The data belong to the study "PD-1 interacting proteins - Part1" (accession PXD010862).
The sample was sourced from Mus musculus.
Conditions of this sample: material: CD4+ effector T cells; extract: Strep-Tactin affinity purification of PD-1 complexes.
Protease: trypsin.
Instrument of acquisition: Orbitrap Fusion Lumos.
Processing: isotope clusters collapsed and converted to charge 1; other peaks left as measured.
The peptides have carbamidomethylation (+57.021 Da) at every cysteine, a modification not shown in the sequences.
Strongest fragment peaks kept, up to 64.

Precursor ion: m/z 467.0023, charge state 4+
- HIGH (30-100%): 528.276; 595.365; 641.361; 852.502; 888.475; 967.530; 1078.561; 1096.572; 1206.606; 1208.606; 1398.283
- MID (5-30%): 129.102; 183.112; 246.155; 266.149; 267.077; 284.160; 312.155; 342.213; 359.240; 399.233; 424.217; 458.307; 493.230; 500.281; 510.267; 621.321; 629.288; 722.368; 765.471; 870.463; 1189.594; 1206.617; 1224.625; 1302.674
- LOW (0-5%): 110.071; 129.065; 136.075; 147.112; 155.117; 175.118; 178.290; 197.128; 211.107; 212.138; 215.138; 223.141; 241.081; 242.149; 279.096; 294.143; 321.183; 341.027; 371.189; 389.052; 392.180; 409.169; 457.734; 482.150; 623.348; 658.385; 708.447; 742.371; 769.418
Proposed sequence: KAAAGELQEDSGLHVLAR (high, 99%)
Mods: none
Elemental formula: C79H133N25O27
Calculated monoisotopic mass: 1863.9803 Da
Precursor mass error: -0.1 ppm
Backbone bonds with an ion: 14 of 17
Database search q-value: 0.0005
From protein: EF hand domain containing 2 (Efhd2, Q8C845)
Order not fixed by the main ion series: K1-A4
Fragment matches: 175.118 y1, 246.155 y2, 359.240 y3, 458.307 y4, 595.365 y5, 708.447 y6, 765.471 y7, 852.502 y8, 967.530 y9, 1096.572 y10, 1224.625 y11, 342.213 b4, 399.233 b5, 528.276 b6, 641.361 b7, 321.183 b7++, 769.418 b8, 1078.561 y10-H2O, 1206.617 y11-H2O, 183.112 b2-NH3, 510.267 b6-H2O, 623.348 b7-H2O, 500.281 a6, 129.065 internal-AG, 242.149 internal-LQ, 371.189 internal-ELQ, 110.071 imm(H)